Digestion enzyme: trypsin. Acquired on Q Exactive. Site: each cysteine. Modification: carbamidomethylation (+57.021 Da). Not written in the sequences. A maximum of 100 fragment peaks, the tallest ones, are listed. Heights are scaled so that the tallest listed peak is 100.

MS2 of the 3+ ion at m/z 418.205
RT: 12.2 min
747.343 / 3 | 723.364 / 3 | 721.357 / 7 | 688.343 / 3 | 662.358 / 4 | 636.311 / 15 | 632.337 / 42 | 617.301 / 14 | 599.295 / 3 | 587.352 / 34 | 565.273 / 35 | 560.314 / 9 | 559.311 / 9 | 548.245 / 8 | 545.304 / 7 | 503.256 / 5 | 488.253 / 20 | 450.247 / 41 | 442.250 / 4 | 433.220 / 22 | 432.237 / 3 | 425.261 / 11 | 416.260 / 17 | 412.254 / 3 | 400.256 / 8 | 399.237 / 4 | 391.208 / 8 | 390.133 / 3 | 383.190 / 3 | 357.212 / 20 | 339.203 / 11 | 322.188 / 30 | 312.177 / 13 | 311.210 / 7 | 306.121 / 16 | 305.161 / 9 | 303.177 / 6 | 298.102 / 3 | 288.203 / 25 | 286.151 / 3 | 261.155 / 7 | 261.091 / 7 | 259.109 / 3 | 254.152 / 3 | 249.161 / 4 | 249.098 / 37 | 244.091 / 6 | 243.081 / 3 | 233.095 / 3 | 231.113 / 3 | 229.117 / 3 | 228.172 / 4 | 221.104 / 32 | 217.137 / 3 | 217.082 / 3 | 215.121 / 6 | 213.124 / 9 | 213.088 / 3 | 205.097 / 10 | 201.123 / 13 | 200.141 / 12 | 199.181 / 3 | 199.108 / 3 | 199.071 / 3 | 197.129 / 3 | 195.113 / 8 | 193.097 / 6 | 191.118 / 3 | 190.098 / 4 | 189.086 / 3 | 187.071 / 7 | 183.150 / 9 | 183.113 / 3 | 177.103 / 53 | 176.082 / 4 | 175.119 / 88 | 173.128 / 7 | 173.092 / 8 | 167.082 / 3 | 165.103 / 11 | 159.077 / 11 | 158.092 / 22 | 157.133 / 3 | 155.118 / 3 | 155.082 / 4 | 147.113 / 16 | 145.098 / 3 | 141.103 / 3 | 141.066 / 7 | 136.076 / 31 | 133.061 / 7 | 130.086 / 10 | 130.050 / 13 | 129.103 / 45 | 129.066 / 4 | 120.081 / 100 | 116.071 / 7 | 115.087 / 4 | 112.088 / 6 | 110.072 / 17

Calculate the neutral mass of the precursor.
M = (m/z − 1.00728) × 3 = 1251.593 Da.

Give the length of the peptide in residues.
A total of 10 residues.

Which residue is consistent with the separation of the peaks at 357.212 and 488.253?
Taking the difference yields 131.041, in agreement with methionine (M), residue mass 131.040.

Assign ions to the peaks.
y1 +R 175.119; y2 +F 322.188; y3 +Q 450.247; y4 +D 565.273; y5 +A 636.311; b2 +KV 228.172; b3 +E 357.212; b4 +M 488.253; b5 +E 617.301; b6 +A 688.343; y1-NH3 158.092; y2-NH3 305.161; y3-H2O 432.237; y3-NH3 433.220; y4-NH3 548.245; y6-H2O 747.343; b3-H2O 339.203; b5-H2O 599.295; EME internal 390.133; R-NH3 immonium 112.088; F immonium 120.081

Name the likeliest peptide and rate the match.
#1 KVEMEADQFR	99%

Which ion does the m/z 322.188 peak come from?
m/z 322.188 is identified as y2, representing the last 2 residues (FR), charge 1+.

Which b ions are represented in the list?
b2, b3, b4, b5 and b6.

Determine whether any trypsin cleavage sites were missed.
missed=1; after K1.